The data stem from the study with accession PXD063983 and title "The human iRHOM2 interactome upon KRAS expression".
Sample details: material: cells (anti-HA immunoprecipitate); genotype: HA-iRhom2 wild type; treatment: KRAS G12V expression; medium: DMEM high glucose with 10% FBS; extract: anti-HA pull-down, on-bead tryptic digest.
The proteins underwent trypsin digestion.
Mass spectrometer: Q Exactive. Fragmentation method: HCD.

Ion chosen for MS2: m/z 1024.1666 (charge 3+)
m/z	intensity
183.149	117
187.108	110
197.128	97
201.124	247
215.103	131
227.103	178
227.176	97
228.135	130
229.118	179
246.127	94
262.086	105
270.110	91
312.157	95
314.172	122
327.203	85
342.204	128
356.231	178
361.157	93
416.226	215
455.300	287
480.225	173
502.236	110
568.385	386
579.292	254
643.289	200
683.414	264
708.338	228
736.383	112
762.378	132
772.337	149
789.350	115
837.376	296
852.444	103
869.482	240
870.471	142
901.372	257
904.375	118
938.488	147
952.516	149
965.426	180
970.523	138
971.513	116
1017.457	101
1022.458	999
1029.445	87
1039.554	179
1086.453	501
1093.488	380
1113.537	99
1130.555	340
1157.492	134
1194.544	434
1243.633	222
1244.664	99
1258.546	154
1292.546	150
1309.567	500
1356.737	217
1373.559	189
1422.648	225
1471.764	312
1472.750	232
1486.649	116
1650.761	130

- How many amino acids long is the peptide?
  It has 27 residues.

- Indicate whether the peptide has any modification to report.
  Yes, specifically carbamidomethylation on C10 and oxidation on M26.

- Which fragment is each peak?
  480.225 → y4
643.289 → y5 +Y
772.337 → y6 +E
901.372 → y7 +E
1029.445 → y8 +Q
1086.453 → y9 +G
1157.492 → y10 +A
1258.546 → y11 +T
1373.559 → y12 +D
1486.649 → y13 +L
1194.544 → y21^2
356.231 → b3 +KQV
455.300 → b4 +V
568.385 → b5 +I
683.414 → b6 +D
342.204 → b6^2
869.482 → b8 +GE
970.523 → b9 +T
1130.555 → b10 +C[+57.0215]
1243.633 → b11 +L
1356.737 → b12 +L
1471.764 → b13 +D
736.383 → b13^2
416.226 → y4-64
579.292 → y5-64
708.338 → y6-64
837.376 → y7-64
1022.458 → y9-64
1309.567 → y12-64
1422.648 → y13-64
1650.761 → y15-64
852.444 → b8-17
952.516 → b9-18
1113.537 → b10-17
201.124 → int ID-28
227.176 → int LL
228.135 → int QV
229.118 → int ID
262.086 → int TC[+57.0215]
327.203 → int QVV
502.236 → int C[+57.0215]LLD

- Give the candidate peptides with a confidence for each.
  KQVVIDGETC[+57.0215]LLDILDTAGQEEYSAM[+15.9949]R (confidence 0.99)

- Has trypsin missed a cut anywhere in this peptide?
  Missed after K1; count 1.

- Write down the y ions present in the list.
  y4, y5, y6, y7, y8, y9, y10, y11, y12, y13 and y21.

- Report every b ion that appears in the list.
  b3, b4, b5, b6, b8, b9, b10, b11, b12 and b13.